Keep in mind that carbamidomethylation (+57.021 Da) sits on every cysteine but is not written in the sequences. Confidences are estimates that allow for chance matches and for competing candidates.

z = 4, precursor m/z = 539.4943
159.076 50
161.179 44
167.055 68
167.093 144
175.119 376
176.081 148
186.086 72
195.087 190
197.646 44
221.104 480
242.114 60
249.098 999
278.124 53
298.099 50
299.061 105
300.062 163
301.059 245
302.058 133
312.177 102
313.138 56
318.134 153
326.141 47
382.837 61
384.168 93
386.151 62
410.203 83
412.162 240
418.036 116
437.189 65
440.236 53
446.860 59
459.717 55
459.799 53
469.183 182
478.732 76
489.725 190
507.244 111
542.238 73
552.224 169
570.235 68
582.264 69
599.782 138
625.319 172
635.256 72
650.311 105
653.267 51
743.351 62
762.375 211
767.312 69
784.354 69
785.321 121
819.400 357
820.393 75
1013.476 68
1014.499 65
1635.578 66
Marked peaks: y1 +R = 175.119, y2 +H = 312.177, y3 +Q = 440.236, y5 +GQ = 625.319, y6 +H = 762.375, y7 +G = 819.400, y7^2 = 410.203, y8^2 +H = 478.732, y9 +G = 1013.476, y9^2 = 507.244, y11^2 +GQ = 599.782, y12^2 +T = 650.311, b2 +[Gln->pyro-Glu]-QH = 249.098, b3 +Y = 412.162, b4 +G = 469.183, b5 +T = 570.235, b8 +TGG = 785.321, b5-H2O = 552.224, b6-H2O = 653.267, b8-H2O = 767.312, a2 = 221.104, a3 = 384.168, a5 = 542.238, GT internal = 159.076, GH-CO internal = 167.093, GQ internal = 186.086, GH internal = 195.087
Sequences that fit:
1. [Gln->pyro-Glu]-QHYGTTGGATGQGHGHGQQHR - confident
Elemental formula: C88H127N35O30
Monoisotopic mass: 2153.9488 Da
Share of listed intensity explained: 66%
Backbone bonds with an ion: 15 of 20
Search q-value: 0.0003
Precursor neutral mass: 2153.948 Da

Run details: Digested with trypsin. Precursor fragmentation: HCD.